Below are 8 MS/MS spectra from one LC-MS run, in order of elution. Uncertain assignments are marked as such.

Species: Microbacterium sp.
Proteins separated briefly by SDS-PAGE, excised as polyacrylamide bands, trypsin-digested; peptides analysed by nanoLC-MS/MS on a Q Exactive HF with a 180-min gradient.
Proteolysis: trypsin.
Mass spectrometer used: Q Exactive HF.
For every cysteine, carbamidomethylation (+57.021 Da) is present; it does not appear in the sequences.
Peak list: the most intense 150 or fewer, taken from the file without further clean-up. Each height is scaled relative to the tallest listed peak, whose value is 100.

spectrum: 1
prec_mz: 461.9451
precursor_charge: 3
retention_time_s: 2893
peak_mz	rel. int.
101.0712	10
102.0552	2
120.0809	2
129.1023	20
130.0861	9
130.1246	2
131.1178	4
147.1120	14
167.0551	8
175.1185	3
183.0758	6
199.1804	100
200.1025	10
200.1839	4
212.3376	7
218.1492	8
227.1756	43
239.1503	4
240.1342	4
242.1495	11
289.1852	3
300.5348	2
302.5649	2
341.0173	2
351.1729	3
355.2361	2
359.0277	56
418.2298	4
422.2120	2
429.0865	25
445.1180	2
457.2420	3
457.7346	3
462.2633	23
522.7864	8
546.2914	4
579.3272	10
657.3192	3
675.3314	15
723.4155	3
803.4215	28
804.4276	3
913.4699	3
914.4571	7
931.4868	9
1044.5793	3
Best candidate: LLLLQKEQEAAK - 0.99
Matched peaks: 101.0712 imm. Q | 102.0552 imm. E | 129.1023 y_1-H2O | 130.0861 y_1-NH3 | 147.1120 y_1 | 199.1804 a_2 | 200.1839 a_2 isotope | 218.1492 y_2 | 227.1756 b_2 | 242.1495 internal LQ | 289.1852 y_3 | 355.2361 internal LLQ | 418.2298 y_4 | 457.2420 y_8-H2O^2 | 457.7346 y_8-NH3^2 | 522.7864 y_9^2 | 546.2914 y_5 | 579.3272 y_10^2 | 657.3192 y_6-H2O | 675.3314 y_6 | 803.4215 y_7 | 804.4276 y_7 isotope | 913.4699 y_8-H2O | 914.4571 y_8-NH3 | 931.4868 y_8 | 1044.5793 y_9

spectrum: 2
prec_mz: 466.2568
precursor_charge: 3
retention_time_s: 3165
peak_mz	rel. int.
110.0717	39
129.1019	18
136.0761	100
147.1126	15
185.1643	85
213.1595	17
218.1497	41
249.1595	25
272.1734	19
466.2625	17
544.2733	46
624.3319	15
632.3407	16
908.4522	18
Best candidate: IVYLGGLHPNDAK - 0.90
Matched peaks: 110.0717 imm. H | 129.1019 y_1-H2O | 136.0761 imm. Y | 147.1126 y_1 | 185.1643 a_2 | 213.1595 b_2 | 218.1497 y_2 | 544.2733 y_5 | 908.4522 y_9

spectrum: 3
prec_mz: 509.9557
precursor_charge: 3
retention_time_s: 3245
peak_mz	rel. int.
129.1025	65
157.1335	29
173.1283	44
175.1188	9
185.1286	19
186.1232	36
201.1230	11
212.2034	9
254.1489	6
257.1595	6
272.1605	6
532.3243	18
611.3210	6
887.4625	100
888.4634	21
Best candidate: LATVAGKPEEPIFR - 0.90
Matched peaks: 157.1335 a_2 | 173.1283 internal TV-CO | 175.1188 y_1 | 185.1286 b_2 | 186.1232 internal GK | 201.1230 internal TV | 254.1489 internal ATV-H2O | 257.1595 internal AGK | 272.1605 internal ATV | 532.3243 y_4 | 887.4625 y_7 | 888.4634 y_7 isotope

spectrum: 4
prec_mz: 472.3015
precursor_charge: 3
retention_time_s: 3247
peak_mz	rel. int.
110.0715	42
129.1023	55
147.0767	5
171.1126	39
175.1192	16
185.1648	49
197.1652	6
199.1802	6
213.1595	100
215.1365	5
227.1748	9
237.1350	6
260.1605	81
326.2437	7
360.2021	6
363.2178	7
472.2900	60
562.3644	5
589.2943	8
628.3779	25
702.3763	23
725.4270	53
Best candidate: KILVVHPPTLAAR - 0.90
Matched peaks: 110.0715 imm. H | 175.1192 y_1 | 326.2437 internal ILV | 363.2178 y_7^2 | 628.3779 y_6 | 725.4270 y_7

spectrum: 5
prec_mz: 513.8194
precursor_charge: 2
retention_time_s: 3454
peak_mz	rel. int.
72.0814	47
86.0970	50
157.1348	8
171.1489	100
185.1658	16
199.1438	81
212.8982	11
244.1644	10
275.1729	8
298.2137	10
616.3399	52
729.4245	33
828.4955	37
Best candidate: VVVLGLNGAGK - 0.90
Matched peaks: 72.0814 imm. V | 86.0970 imm. L/I | 171.1489 a_2 | 199.1438 b_2 | 275.1729 y_3 | 298.2137 b_3 | 616.3399 y_7 | 729.4245 y_8 | 828.4955 y_9

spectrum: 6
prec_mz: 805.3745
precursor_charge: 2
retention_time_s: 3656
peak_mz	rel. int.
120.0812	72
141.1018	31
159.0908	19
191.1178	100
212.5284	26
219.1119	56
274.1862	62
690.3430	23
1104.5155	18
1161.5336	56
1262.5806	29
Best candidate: AFETGGDELTAEDVR - 0.90
Matched peaks: 120.0812 imm. F | 191.1178 a_2 | 219.1119 b_2 | 274.1862 y_2 | 690.3430 y_6 | 1104.5155 y_10 | 1161.5336 y_11 | 1262.5806 y_12

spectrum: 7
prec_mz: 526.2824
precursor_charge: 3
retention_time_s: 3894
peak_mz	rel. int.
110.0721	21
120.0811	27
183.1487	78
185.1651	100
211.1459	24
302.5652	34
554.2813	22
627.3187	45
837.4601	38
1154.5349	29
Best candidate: VIPLSDDPIESVHR - 0.60
Matched peaks: 110.0721 imm. H | 183.1487 internal IP-CO | 185.1651 a_2 | 211.1459 internal IP | 627.3187 y_5 | 837.4601 y_7 | 1154.5349 y_10

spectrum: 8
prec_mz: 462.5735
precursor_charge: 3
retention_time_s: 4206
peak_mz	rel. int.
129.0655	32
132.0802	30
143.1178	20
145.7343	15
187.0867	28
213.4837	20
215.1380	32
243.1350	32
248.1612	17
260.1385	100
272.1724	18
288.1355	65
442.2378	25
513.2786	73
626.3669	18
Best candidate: TWLEETLAGHTK - 0.90
Matched peaks: 129.0655 internal AG | 215.1380 internal TL | 243.1350 internal LE | 248.1612 y_2 | 260.1385 a_2 | 288.1355 b_2 | 442.2378 y_4 | 513.2786 y_5 | 626.3669 y_6